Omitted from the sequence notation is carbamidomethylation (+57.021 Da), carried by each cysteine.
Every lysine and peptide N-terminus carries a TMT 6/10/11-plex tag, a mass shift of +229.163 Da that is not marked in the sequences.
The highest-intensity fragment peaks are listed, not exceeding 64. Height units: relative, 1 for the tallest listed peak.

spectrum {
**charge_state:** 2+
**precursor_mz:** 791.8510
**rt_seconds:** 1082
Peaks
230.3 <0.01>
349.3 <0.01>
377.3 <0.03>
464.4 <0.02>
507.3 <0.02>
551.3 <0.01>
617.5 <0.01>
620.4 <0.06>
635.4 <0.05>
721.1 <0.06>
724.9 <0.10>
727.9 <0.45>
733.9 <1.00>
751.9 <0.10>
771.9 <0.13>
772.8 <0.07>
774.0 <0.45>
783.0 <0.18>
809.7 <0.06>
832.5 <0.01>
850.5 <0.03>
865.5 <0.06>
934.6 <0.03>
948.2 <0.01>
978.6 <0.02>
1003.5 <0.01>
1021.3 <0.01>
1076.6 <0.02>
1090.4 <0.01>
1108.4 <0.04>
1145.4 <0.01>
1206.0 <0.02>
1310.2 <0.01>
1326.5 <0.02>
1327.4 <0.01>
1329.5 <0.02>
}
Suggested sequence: FSSS[Phospho]TEQSSASR [fairly confident]
Molecular formula: C58[13C]4H101N17[15N]O28P; Bonds covered: 5 of 11; Neutral mass: 1581.687 Da; Order not fixed by the main ion series: S3-S4, T5-E6, S8-R12
What each peak is: y5 at 507.3; y6 +Q at 635.4; y8 +TE at 865.5; b1 +F at 377.3; b2 +S at 464.4; b7 at 1076.6; y9-H3PO4 at 934.6; y11-H3PO4 at 1108.4; b4-H3PO4 at 620.4; b6-H3PO4 at 850.5; b7-H3PO4 at 978.6; a1 at 349.3; prec-H2O^2+ at 783.0

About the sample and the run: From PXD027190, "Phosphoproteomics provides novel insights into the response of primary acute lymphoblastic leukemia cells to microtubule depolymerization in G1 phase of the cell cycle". The analysed material came from Homo sapiens. The sample: strain: ALL-5 primary acute lymphoblastic leukemia cells; material: cells (G1 phase, elutriated); health: acute lymphoblastic leukemia; medium: Iscove's Modified Dulbecco's Medium with supplements; extract: phosphopeptide enriched (TiO2 and Fe-NTA). Digestion: trypsin. Recorded on Orbitrap Fusion Lumos. The fragment scans are low resolution (about ±0.5 m/z).